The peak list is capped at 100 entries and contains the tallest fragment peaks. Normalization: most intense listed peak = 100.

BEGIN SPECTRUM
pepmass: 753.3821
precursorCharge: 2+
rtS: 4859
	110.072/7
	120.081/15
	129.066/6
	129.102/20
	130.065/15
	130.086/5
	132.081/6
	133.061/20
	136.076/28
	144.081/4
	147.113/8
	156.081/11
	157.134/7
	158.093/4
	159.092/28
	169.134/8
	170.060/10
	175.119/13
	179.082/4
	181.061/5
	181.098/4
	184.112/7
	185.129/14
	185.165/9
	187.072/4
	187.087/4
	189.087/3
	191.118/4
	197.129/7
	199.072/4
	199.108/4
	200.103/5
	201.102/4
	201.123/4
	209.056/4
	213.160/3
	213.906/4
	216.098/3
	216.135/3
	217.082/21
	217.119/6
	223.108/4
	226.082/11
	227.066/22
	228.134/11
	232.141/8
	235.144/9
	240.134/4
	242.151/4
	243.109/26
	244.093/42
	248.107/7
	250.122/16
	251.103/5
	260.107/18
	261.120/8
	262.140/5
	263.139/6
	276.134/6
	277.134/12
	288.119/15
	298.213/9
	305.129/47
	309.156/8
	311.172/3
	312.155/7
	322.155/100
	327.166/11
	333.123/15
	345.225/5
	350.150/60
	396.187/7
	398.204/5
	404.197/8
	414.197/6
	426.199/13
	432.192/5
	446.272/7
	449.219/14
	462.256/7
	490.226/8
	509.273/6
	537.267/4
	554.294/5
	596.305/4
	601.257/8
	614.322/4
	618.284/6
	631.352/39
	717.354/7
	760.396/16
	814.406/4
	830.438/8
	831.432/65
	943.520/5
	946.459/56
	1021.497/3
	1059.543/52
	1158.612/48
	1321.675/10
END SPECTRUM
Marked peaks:
  147.11 y1 +K
  262.14 y2 +D
  490.23 y4 +NN
  618.28 y5 +Q
  717.35 y6 +V
  830.44 y7 +L
  943.52 y8 +I
  217.08 b2 +TD
  288.12 b3 +A
  129.10 y1-H2O
  130.09 y1-NH3
  601.26 y5-NH3
  199.07 b2-H2O
  189.09 a2
  120.08 F immonium
ID: TDAFQILVQNNDK
Certainty: highly likely, 90%
Other possibilities: none
Modifications: none | Formula: C65H104N18O23 | Theoretical neutral mass: 1504.7522 Da | Mass error: -1.7 ppm | Explained intensity: 11% | Backbone bonds with an ion: 9 of 12 | Taxon: Staphylococcus aureus
Probably mixed in: WYVIDAEGQTLGR/2 at m/z 754.38, with y1 175.12, y2 232.14, y3 345.23, b2 350.15, y4 446.27, b3 449.22, y6 631.35, y7 760.40, y8 831.43, y9 946.46, y10 1059.54, y11 1158.61, y12 1321.68

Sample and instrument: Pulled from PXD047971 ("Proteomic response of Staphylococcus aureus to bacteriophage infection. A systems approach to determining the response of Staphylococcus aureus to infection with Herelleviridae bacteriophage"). Source organism: Staphylococcus aureus. The sample: strain: SA191REV (sequence type 239); material: cells; medium: LB. Protease: trypsin. MS used: Q Exactive HF.